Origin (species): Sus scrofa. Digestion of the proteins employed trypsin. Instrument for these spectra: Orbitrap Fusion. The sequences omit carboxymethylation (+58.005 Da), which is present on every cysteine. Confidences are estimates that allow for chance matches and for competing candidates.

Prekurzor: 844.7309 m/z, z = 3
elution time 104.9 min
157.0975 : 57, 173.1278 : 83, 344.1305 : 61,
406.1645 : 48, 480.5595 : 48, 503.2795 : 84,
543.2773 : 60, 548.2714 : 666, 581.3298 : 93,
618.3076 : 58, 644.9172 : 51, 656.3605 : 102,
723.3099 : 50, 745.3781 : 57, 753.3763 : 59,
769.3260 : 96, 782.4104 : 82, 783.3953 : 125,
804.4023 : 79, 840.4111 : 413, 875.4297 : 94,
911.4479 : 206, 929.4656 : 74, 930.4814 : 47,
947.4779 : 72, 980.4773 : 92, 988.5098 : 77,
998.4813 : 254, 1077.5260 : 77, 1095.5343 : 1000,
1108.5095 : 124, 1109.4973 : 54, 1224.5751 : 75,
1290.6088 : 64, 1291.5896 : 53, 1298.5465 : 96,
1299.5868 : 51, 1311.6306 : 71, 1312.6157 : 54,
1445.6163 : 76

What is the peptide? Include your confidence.
LATEQLGSFCLSEPSAGSDSFSLK [very high, 99%]

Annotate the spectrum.
543.2773 b(5) | 548.2714 y(11)++ | 581.3298 y(5) | 656.3605 b(6) | 782.4104 b(8)-H2O | 783.3953 y(7) | 840.4111 y(8) | 911.4479 y(9) | 929.4656 b(9)-H2O | 947.4779 b(9) | 980.4773 y(10)-H2O | 998.4813 y(10) | 1077.5260 y(11)-H2O | 1095.5343 y(11) | 1108.5095 b(10) | 1224.5751 y(12) | 1290.6088 b(12)-H2O | 1291.5896 b(12)-NH3

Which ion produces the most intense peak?
Ion: y(11). m/z: 1095.5343. Corresponds to the last 11 residues (PSAGSDSFSLK), charge 1+.